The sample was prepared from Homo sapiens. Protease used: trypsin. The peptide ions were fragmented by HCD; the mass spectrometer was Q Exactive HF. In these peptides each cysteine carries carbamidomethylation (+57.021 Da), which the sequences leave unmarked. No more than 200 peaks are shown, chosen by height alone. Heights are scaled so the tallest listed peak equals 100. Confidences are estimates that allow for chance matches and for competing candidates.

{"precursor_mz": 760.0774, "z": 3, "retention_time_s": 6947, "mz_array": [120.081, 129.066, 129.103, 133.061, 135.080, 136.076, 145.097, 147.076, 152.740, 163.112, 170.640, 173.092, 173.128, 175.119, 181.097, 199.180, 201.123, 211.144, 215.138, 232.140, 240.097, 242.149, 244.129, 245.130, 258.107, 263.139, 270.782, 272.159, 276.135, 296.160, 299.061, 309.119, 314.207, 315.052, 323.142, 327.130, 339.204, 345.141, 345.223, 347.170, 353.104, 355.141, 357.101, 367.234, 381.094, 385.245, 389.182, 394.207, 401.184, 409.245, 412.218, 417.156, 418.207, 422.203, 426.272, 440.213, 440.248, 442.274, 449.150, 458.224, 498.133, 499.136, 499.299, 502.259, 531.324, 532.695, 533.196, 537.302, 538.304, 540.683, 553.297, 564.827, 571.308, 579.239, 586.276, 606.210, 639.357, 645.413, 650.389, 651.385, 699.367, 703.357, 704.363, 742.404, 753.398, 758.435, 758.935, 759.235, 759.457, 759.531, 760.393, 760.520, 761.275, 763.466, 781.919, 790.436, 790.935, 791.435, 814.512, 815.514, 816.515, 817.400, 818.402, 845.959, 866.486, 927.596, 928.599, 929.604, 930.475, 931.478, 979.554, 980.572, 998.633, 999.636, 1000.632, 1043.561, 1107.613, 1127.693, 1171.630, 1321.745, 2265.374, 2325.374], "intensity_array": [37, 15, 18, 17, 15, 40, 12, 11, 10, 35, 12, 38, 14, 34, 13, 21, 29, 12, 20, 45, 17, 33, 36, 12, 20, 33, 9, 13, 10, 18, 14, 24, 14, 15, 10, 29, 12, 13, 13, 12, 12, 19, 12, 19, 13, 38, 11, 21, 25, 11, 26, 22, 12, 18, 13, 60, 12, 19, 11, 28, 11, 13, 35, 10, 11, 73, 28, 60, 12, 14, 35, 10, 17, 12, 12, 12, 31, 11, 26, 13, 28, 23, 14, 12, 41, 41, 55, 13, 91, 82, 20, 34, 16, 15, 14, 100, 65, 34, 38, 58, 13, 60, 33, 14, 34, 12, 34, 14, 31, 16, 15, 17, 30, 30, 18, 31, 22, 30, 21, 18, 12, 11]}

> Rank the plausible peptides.
EQSLLQPPTLQLLNGM(ox)GPLGR
Confidence: firm, 99%

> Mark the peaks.
175.119: y1 | 232.140: y2 | 345.223: y3 | 442.274: y4 | 499.299: y5 | 703.357: y7 | 817.400: y8 | 930.475: y9 | 1043.561: y10 | 1171.630: y11 | 790.436: y15 2+ | 258.107: b2 | 345.141: b3 | 458.224: b4 | 571.308: b5 | 699.367: b6 | 1107.613: b10 | 639.357: y7-CH4SO | 753.398: y8-CH4SO | 866.486: y9-CH4SO | 758.435: y15-CH4SO 2+ | 781.919: y15-NH3 2+ | 845.959: y16-NH3 2+ | 240.097: b2-H2O | 327.130: b3-H2O | 440.213: b4-H2O | 553.297: b5-H2O | 296.160: int PPT | 314.207: int SLL | 339.204: int LQP | 409.245: int PPTL | 440.248: int PTLQ | 537.302: int PPTLQ | 650.389: int PPTLQL | 538.304: int PPTLQ iso1 | 704.363: y7 iso1 | 758.935: y15-CH4SO 2+ iso1 | 790.935: y15 2+ iso1 | 791.435: y15 2+ iso2 | 818.402: y8 iso1 | 931.478: y9 iso1
Apparently also in the isolation window: TAAFQALGLLSVAVR (2+), giving 173.092: b2 | 244.129: b3 | 531.324: y5 | 760.393: b8 | 814.512: y8 | 927.596: y9 | 998.633: y10